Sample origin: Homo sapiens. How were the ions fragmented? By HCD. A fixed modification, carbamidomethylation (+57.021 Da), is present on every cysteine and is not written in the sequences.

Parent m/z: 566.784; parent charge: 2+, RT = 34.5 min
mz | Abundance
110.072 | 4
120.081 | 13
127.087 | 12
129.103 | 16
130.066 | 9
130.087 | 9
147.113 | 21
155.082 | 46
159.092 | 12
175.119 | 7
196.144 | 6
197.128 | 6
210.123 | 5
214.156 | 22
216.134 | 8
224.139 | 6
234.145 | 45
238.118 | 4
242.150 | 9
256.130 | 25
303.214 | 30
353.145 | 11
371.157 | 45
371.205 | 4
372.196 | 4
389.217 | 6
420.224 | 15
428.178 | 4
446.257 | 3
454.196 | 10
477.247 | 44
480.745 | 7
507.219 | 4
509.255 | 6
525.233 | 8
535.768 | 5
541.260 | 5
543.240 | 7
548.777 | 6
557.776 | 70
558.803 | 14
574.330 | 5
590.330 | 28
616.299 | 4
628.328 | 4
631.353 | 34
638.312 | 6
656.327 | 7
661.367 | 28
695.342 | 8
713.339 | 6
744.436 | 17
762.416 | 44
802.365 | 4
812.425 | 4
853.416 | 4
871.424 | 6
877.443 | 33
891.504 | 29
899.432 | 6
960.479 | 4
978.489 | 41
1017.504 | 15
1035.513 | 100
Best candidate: PGTDTALGWSK [0.99]
Modifications: none
Calculated monoisotopic mass: 1131.5560 Da
Backbone bonds with an ion: 10 of 10
Source protein: Oncostatin-M-specific receptor subunit beta (OSMR, Q99650)
Protein's organism: Homo sapiens
Order taken from the database: none
Fragment matches:
- 127.087: a2
- 129.103: y1-H2O
- 130.087: y1-NH3
- 147.113: y1
- 155.082: b2
- 159.092: imm(W)
- 216.134: y2-H2O
- 234.145: y2
- 238.118: b3-H2O
- 242.150: ALG internal
- 256.130: b3
- 353.145: b4-H2O
- 371.157: b4
- 420.224: y3
- 454.196: b5-H2O
- 477.247: y4
- 480.745: y9-H2O++
- 509.255: y10-H2O++
- 525.233: b6-H2O
- 543.240: b6
- 557.776: prec-H2O++
- 590.330: y5
- 628.328: a7
- 638.312: b7-H2O
- 656.327: b7
- 661.367: y6
- 695.342: b8-H2O
- 762.416: y7
- 877.443: y8
- 899.432: b9
- 960.479: y9-H2O
- 978.489: y9
- 1017.504: y10-H2O
- 1035.513: y10